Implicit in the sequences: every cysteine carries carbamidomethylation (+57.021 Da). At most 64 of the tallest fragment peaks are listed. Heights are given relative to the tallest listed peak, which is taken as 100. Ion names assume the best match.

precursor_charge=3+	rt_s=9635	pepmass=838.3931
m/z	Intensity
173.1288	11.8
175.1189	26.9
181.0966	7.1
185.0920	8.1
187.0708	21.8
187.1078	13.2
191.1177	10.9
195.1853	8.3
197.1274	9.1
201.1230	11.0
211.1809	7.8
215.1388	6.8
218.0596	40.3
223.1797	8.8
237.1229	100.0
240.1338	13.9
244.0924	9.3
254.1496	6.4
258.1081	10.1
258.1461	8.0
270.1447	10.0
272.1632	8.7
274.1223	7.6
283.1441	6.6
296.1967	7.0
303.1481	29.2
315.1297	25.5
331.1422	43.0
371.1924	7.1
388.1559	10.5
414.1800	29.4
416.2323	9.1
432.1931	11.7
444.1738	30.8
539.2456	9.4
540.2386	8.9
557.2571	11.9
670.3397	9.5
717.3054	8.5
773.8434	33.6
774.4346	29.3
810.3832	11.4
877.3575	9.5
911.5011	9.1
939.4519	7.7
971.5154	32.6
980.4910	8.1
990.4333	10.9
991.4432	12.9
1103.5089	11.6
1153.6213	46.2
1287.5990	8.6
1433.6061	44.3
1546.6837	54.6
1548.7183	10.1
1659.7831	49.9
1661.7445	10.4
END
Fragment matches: 187.0708 is b(2); 237.1229 is y(2); 240.1338 is int(SVA-H2O); 258.1461 is int(SVA); 315.1297 is b(3); 331.1422 is int(ICG); 371.1924 is int(QEL); 432.1931 is int(CGIT); 444.1738 is b(4); 539.2456 is b(5)-H2O; 540.2386 is b(5)-NH3; 557.2571 is b(5); 670.3397 is b(6); 717.3054 is b(12)²⁺; 773.8434 is b(13)²⁺; 1433.6061 is b(12); 1546.6837 is b(13); 1659.7831 is b(14)
Proposed sequence: ADQELLM(+15.99)YSHDNIICGITSVAF - probable
Modifications: oxidation on M7; Formula: C109H169N27O37S2; Matched intensity: 48%; Bonds covered: 9 of 21; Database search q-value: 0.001; Source protein: Guanine nucleotide-binding protein G(I)/G(S)/G(T) subunit beta-2 (Gnb2, P62880)

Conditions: The sample was prepared from Mus musculus. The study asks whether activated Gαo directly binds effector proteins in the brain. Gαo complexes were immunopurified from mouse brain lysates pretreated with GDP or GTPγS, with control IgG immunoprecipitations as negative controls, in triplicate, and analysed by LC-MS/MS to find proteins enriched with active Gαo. Experimental condition: material: whole brain lysate immunoprecipitate; treatment: anti-Gαo IP, GDP; dose: 100 µM nucleotide; extract: gel plug in-gel tryptic digest. Peptides were generated by digestion with trypsin. Data were collected on Q Exactive Plus.